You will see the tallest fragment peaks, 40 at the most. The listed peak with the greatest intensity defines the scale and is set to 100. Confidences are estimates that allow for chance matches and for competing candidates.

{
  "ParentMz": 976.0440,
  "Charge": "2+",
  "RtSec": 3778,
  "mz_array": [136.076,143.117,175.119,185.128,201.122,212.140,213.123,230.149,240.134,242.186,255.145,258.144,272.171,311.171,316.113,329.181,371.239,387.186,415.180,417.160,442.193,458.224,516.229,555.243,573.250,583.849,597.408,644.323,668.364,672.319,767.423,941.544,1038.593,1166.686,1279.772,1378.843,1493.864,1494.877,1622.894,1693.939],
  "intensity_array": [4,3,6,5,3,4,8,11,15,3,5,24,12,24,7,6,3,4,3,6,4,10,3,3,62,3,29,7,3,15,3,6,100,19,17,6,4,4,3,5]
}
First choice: (cam)-VTAEDVLKPGTADILVPR - 70%
Marked peaks: {"175.119": "y(1)", "272.171": "y(2)", "371.239": "y(3)", "597.408": "y(5)", "941.544": "y(9)", "1038.593": "y(10)", "1166.686": "y(11)", "583.849": "y(11)²⁺", "1279.772": "y(12)", "1378.843": "y(13)", "1493.864": "y(14)", "1622.894": "y(15)", "1693.939": "y(16)", "258.144": "b(2)", "329.181": "b(3)", "458.224": "b(4)", "573.250": "b(5)", "672.319": "b(6)", "255.145": "y(2)-NH3", "240.134": "b(2)-H2O", "311.171": "b(3)-H2O", "555.243": "b(5)-H2O", "230.149": "a(2)", "644.323": "a(6)", "242.186": "internal-LK", "316.113": "internal-AED", "415.180": "internal-AEDV", "417.160": "internal-TAED", "442.193": "internal-PGTAD", "1494.877": "y(14) M+1"}

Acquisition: This one is from Escherichia coli. Peptides were produced with trypsin as the protease. The instrument was Q Exactive, and the fragmentation method was HCD.